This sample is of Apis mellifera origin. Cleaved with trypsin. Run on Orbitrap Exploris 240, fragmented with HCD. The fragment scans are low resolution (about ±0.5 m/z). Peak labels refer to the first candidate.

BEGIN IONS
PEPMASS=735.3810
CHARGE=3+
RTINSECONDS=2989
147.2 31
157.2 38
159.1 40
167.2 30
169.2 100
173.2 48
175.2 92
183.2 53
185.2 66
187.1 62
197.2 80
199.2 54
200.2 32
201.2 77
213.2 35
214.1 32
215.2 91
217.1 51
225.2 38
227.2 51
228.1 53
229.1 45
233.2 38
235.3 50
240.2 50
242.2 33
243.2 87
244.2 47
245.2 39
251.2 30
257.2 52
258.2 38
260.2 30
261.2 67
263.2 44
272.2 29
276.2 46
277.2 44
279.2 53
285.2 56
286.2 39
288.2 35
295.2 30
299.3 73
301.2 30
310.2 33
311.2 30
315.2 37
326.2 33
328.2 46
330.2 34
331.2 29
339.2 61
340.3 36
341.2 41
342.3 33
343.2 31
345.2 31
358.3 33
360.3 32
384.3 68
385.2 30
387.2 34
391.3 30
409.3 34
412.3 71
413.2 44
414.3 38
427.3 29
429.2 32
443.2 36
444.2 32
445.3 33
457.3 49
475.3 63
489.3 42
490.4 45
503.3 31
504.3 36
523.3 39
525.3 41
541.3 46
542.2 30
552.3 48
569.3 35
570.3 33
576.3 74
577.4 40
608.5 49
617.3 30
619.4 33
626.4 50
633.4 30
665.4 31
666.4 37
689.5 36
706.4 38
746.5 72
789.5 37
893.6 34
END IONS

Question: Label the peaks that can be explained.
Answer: y1 = 175.2, a2 = 215.2, b2 = 243.2, y4 = 489.3, y5 = 576.3, y12++ = 633.4, y6 = 689.5, y7 = 746.5, y8 = 893.6

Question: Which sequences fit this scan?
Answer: ELAQQIQQVASDFGISSQVR
Assignment confidence: 0.99

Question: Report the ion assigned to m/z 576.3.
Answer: m/z: 576.3 | Ion: y5 | Description: the last 5 residues (SSQVR), charge 1+

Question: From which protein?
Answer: RNA helicase (LOC726768, A0A7M7GRP4), residues 194 to 213.

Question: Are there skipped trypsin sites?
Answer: Count: 0.

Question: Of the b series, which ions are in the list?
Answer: b2.